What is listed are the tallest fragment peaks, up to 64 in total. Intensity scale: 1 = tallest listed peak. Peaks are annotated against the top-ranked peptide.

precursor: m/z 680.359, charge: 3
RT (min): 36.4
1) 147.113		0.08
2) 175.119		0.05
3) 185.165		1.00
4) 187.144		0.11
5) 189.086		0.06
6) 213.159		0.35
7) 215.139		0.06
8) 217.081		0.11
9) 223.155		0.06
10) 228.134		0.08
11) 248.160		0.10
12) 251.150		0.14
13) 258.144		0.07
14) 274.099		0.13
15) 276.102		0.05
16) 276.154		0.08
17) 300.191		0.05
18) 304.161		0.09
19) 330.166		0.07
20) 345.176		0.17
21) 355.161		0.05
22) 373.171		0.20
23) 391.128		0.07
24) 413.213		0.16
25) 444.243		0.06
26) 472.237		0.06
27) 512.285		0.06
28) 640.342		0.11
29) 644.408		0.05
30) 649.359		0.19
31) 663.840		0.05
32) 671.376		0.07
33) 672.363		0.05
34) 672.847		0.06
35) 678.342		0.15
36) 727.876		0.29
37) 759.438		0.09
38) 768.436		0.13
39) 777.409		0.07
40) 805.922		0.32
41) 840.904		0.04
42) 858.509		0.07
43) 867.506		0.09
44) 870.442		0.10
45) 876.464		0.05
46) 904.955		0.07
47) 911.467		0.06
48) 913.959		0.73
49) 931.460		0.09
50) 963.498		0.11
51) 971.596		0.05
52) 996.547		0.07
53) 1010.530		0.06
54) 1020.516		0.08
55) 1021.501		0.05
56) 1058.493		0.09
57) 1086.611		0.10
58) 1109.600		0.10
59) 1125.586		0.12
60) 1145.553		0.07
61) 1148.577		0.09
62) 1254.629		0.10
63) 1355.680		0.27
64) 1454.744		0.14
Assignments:
| m/z | ion |
|---|---|
| 147.113 | y1 |
| 276.154 | y2 |
| 413.213 | y3 |
| 512.285 | y4 |
| 640.342 | y5 |
| 768.436 | y6 |
| 867.506 | y7 |
| 996.547 | y8 |
| 1125.586 | y9 |
| 1254.629 | y10 |
| 1355.680 | y11 |
| 678.342 | y11^2 |
| 1454.744 | y12 |
| 727.876 | y12^2 |
| 777.409 | y13^2 |
| 805.922 | y14^2 |
| 870.442 | y15^2 |
| 913.959 | y16^2 |
| 963.498 | y17^2 |
| 213.159 | b2 |
| 300.191 | b3 |
| 258.144 | y2-H2O |
| 904.955 | y16-H2O^2 |
| 185.165 | a2 |
| 189.086 | int. SE-CO |
| 217.081 | int. SE |
| 228.134 | int. QV |
| 330.166 | int. VTE |
| 373.171 | int. VSEG |
Proposed peptide: LVSEGVVTEEEVKQVHEK, secure
Monoisotopic mass: 2038.0582 Da | Share of listed intensity explained: 65% | Bonds covered: 17 of 17 | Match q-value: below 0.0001 | Order not shown by the fragments: none
Likely co-fragmented peptide: M[Oxidation]QDLVDKLQQK, 2+, precursor 681.36. Ions: b2 276.102, b3 391.128, y5 644.408, y6 759.438, y9 1086.611

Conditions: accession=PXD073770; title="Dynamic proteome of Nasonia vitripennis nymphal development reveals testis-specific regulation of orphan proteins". Biological source: Nasonia vitripennis. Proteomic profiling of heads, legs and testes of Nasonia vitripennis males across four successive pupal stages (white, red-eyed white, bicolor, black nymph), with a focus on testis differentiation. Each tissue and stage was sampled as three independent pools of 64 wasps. The protease used was trypsin. Data acquired on Q Exactive HF.